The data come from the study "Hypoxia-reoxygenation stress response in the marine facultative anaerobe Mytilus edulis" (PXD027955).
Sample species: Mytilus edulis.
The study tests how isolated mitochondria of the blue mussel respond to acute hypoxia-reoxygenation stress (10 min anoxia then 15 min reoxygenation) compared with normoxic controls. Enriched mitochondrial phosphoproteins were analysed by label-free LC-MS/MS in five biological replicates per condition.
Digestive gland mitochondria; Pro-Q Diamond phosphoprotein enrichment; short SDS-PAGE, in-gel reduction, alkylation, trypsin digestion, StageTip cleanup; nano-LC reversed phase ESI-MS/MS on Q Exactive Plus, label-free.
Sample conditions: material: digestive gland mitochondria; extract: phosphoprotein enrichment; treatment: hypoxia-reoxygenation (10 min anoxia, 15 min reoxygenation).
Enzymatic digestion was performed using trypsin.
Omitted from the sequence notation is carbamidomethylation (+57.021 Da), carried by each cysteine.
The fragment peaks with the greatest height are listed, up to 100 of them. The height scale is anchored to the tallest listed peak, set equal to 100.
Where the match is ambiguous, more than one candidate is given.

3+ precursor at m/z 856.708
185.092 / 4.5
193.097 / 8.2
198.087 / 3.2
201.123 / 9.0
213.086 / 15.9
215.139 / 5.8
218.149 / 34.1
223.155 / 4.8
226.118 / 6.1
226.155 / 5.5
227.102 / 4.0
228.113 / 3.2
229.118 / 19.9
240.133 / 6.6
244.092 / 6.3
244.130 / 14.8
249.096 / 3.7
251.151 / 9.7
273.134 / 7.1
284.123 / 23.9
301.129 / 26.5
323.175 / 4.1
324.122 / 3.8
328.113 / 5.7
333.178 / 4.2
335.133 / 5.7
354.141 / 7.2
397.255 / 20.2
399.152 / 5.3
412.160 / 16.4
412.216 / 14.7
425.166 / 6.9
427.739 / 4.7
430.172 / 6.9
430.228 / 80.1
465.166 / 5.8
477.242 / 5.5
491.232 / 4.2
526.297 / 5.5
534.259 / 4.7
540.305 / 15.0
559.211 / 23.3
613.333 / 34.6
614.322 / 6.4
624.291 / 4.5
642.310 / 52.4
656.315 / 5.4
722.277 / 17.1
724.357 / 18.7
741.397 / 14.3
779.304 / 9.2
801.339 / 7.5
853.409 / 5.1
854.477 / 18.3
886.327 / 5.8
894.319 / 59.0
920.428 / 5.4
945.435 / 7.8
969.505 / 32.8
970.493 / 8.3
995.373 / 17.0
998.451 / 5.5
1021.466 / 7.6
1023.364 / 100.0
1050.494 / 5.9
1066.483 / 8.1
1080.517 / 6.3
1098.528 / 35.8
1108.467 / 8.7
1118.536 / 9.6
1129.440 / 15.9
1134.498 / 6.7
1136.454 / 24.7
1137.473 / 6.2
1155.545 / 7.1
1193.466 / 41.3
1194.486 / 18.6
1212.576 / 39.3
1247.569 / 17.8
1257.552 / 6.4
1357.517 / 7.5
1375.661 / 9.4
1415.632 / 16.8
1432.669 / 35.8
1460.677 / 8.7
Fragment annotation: [(397.255, "y3"), (526.297, "y4"), (613.333, "y5"), (741.397, "y6"), (854.477, "y7"), (427.739, "y7(2+)"), (969.505, "y8"), (1098.528, "y9"), (1212.576, "y10"), (1375.661, "y11"), (1432.669, "y12"), (1134.498, "y19(2+)"), (301.129, "b2"), (430.172, "b3"), (559.211, "b4"), (722.277, "b5"), (779.304, "b6"), (894.319, "b7"), (1023.364, "b8"), (1136.454, "b9"), (1193.466, "b10"), (724.357, "y6-NH3"), (1080.517, "y9-H2O"), (1415.632, "y12-NH3"), (412.160, "b3-H2O"), (273.134, "a2"), (995.373, "a8"), (201.123, "int(DL-CO)"), (223.155, "int(HI-CO)"), (229.118, "int(DL)"), (244.092, "int(NE)"), (251.151, "int(HI)"), (335.133, "int(GYN)"), (354.141, "int(SEH)")]
Best candidate: HYEEYGDEIGYNEDLQSEHIK (prob. 99%)
Elemental formula: C112H158N28O42; Theoretical neutral mass: 2567.1088 Da; Explained intensity: 57%; Bond coverage: 17 of 20; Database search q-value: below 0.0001; Protein: Uncharacterized protein (MEDL_47423, A0A8S3TU63); Protein positions: 335-355; Protein's organism: Mytilus edulis; Measured neutral mass: 2567.102 Da